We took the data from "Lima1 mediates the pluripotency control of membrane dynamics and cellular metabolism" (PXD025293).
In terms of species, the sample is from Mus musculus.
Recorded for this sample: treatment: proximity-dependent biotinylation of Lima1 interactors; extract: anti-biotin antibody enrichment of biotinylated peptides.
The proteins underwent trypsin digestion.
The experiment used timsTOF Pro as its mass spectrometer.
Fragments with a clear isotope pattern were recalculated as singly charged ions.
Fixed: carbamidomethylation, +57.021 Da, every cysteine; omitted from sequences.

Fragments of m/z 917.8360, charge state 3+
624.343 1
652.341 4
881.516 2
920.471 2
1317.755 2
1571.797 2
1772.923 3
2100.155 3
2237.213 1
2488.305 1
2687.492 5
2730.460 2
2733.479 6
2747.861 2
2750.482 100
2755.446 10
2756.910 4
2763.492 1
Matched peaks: 624.343 a7 | 652.341 b7 | 881.516 y8 | 1317.755 y12 | 1571.797 b15 | 2100.155 y19 | 2237.213 y20 | 2488.305 b24-H2O
Best match: GSSGLLHPQM[+15.9949]SPLLHSLVGQHILSVK (55%); other (45%)